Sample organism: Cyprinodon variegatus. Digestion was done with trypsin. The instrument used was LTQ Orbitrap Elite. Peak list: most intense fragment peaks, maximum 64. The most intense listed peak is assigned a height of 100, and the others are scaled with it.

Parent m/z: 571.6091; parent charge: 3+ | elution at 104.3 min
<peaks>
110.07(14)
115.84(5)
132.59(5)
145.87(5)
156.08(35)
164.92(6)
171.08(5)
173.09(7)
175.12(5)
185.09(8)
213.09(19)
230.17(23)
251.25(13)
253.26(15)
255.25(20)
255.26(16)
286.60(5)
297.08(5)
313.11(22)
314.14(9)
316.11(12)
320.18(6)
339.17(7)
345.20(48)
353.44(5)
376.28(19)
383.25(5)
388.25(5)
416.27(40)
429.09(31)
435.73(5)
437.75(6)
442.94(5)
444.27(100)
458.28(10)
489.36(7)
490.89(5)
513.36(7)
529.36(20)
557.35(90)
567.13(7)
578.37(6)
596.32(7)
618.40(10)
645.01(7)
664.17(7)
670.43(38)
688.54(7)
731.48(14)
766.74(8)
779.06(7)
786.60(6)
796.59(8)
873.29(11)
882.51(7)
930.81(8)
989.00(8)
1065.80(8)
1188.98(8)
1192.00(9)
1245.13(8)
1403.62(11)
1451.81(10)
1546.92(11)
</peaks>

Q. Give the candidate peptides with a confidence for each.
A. (tmt)-DVLLPDTANDNC(cam)H, 99%

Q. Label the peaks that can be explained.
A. immonium H at 110.07, y1 at 156.08, int TA at 173.09, int PD-CO at 185.09, int PD at 213.09, cleaved tag at 230.17, int PDT at 314.14, y2 at 316.11, b1 at 345.20, a2 at 416.27, b2 at 444.27, a3 at 529.36, b3 at 557.35, b4 at 670.43, b6 at 882.51